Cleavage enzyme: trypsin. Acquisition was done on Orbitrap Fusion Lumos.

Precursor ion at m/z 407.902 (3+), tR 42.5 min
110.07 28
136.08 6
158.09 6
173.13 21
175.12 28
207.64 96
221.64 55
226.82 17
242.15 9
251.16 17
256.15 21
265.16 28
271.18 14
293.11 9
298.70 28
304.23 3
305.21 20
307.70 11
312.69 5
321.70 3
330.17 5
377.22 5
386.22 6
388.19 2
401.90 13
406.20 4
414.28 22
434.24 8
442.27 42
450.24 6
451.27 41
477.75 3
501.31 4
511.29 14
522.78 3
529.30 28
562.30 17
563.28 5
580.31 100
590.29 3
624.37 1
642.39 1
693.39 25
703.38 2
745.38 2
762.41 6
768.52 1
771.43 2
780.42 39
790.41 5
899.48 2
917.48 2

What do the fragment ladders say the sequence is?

Precursor m/z 407.902 at 3+ works out to 1220.684 Da neutral mass.

Start at 19.018 (water plus a proton) and follow the y series from the C-terminus:
y1 175.12: +156.10 = R
y3 451.27: +276.15 = a gap (could be L/I + Y, in either order)
y4 580.31: +129.04 = E
y5 693.39: +113.08 = L/I
y6 780.42: +87.03 = S
Spacing between the final y ion and MH+: 441.27 = H with the terminal +304.21

With a proton (1.007) as the starting point, the b ladder from the N-terminus reads:
b1 442.27: +441.26 = H with the terminal +304.21
b2 529.30: +87.03 = S
b3 642.39: +113.09 = L/I
b4 771.43: +129.04 = E
From the final b ion to the full peptide (MH+, water subtracted): 432.25 = an unassigned stretch

These singly charged ions give only part of the sequence: [+304.2071]-HSLE<gap 276.15>R. Any L could be I.

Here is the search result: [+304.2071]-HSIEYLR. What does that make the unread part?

276.15 = YL (calculated 276.147)
Whole peptide: calculated 1220.684 Da, measured 1220.684.

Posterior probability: 99%
Fragment assignments:
175.12  y1 +R
451.27  y3 +YL
580.31  y4 +E
693.39  y5 +I
780.42  y6 +S
442.27  b1 +[+304.2071]-H
221.64  b1(2+)
529.30  b2 +S
265.16  b2(2+)
642.39  b3 +I
321.70  b3(2+)
771.43  b4 +E
386.22  b4(2+)
158.09  y1-17
271.18  y2-17
434.24  y3-17
562.30  y4-18
563.28  y4-17
762.41  y6-18
511.29  b2-18
256.15  b2-18(2+)
624.37  b3-18
312.69  b3-18(2+)
377.22  b4-18(2+)
414.28  a1
501.31  a2
401.90  p-18(3+)
293.11  internal-EY
330.17  internal-SIE
388.19  internal-IEY-18
406.20  internal-IEY
110.07  imm H
136.08  imm Y
305.21  tag ion